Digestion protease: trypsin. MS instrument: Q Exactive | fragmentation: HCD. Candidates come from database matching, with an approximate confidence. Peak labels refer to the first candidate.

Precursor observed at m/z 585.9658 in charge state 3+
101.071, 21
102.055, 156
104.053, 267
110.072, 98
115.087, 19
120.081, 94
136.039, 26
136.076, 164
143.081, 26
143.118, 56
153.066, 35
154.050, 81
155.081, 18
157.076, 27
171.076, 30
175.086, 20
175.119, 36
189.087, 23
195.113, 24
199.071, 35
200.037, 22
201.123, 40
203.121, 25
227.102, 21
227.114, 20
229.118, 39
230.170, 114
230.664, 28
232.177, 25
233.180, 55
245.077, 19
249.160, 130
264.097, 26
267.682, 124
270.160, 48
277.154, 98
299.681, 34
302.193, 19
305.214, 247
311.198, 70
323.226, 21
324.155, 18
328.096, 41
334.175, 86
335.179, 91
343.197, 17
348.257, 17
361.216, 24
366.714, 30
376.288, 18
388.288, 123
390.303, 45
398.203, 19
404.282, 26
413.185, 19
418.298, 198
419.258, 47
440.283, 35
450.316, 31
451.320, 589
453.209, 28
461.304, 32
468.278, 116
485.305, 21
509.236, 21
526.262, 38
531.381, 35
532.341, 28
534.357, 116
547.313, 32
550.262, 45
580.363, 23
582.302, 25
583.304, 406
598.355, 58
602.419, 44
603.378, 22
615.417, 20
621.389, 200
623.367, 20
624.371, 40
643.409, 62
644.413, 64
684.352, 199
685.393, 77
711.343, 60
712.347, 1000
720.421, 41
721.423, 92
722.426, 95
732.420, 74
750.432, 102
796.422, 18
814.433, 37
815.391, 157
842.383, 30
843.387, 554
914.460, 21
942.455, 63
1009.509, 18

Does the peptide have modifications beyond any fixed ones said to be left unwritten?
Modified: yes (a TMTpro tag on the N-terminus, oxidation on M8 and a TMTpro tag on K9).

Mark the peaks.
102.06 = E immonium, 104.05 = M immonium, 136.08 = Y immonium, 201.12 = internal-VE-CO, 229.12 = internal-VE, 245.08 = internal-DE, 267.68 = y2-CH4SO²⁺, 299.68 = y2²⁺, 305.21 = cleaved tag, 311.20 = y3-CH4SO²⁺, 343.20 = y3²⁺, 440.28 = a1, 451.32 = y1, 468.28 = b1, 534.36 = y2-CH4SO, 583.30 = b2, 598.36 = y2, 621.39 = y3-CH4SO, 684.35 = a3, 685.39 = y3, 712.35 = b3, 750.43 = y4-CH4SO, 796.42 = y4-H2O, 814.43 = y4, 815.39 = a4, 843.39 = b4, 914.46 = a5, 942.46 = b5

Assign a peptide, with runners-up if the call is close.
(tmtpro)-YDEMVESM(ox)K(tmtpro) - firm, 99%

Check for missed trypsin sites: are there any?
No missed sites.

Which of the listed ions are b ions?
b1, b2, b3, b4 and b5.

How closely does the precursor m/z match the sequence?
The calculated m/z is 585.9645, so the error is +2.3 ppm.